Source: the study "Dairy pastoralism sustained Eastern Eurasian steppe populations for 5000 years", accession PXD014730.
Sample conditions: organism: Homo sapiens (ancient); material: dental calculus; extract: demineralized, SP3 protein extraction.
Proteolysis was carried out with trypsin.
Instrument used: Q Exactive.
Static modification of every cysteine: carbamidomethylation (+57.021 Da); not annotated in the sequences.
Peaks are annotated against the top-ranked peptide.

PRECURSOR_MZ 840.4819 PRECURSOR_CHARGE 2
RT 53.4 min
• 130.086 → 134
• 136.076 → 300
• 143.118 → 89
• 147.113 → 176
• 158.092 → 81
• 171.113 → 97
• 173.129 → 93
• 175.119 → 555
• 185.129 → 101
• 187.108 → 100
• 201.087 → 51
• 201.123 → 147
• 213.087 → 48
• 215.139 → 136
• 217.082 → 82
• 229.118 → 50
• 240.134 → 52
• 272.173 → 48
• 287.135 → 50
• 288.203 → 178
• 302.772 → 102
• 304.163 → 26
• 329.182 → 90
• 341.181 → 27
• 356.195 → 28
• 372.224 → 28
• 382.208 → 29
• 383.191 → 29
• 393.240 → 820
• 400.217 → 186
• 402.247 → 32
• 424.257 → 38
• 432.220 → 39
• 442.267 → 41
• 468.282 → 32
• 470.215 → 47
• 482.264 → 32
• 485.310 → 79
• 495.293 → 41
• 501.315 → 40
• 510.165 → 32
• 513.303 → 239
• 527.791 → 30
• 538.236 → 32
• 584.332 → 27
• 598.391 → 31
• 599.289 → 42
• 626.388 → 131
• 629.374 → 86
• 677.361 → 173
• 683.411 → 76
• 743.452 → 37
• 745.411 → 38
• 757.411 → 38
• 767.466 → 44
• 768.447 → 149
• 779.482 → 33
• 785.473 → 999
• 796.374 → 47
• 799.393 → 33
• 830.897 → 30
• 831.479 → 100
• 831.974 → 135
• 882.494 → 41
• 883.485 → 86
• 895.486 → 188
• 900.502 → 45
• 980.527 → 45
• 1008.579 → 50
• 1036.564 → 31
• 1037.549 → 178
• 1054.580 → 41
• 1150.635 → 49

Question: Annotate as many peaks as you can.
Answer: y(6) 785.47, y(1) 175.12, b(6) 513.30, b(10) 895.49, b(5) 400.22, y(2) 288.20, y(9)-NH3 1037.55, y(6)-NH3 768.45, precursor-NH3++ 831.97, b(7) 626.39, b(2) 185.13, precursor-H2O++ 831.48, int LG 171.11, b(4) 329.18, int LG-CO 143.12, y(1)-NH3 158.09, a(6) 485.31, b(8) 683.41, int ASGA 287.14, y(10)-NH3 1150.64, int PD 213.09, y(8)-NH3 980.53, y(7) 900.50, y(9) 1054.58, y(7)-H2O 882.49, b(6)-H2O 495.29, y(4) 501.32, y(3) 402.25, a(7) 598.39, y(9)-H2O 1036.56, y(9)++ 527.79, int LGPD 383.19, b(5)-H2O 382.21, a(5) 372.22, y(10)++ 584.33

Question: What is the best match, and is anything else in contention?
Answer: IASGALLGPDQRVNLR, probability 0.99

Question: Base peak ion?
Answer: You are looking at y(6) at m/z 785.473, which corresponds to the last 6 residues (QRVNLR), charge 1+.

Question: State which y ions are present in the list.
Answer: y1, y2, y3, y4, y6, y7, y9 and y10.